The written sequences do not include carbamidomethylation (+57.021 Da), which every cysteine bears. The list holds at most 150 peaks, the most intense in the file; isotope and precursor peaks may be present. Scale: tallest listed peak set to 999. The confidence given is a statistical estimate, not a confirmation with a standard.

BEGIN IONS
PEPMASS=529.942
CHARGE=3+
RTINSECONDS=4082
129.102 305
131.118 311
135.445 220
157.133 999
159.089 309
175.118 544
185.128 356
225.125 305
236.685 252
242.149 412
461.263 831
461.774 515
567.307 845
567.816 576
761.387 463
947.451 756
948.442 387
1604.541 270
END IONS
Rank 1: ALQGASIWDEVKDR
Conf.: fairly high, 90%
PTMs: none
Elemental formula: C69H110N20O23
Calculated mass: 1586.8053 Da
Matched intensity: 44%
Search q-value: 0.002
From protein: Phosphate import ATP-binding protein PstB 1 (pstB1, P63373)
Organism: Streptococcus pneumoniae
Order not fixed by the main ion series: A1-L2, Q3-I7, D9-D13
Fragment ions: 157.133 is a2, 947.451 is y7, 175.118 is y1, 761.387 is y6, 242.149 is int. LQ, 185.128 is b2, 159.089 is immonium W

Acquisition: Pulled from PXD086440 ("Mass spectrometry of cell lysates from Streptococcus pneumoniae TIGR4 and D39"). Species in the dataset: Streptococcus pneumoniae TIGR4 and Streptococcus pneumoniae D39. Proteolytic enzyme: trypsin. Acquisition instrument: Q Exactive HF.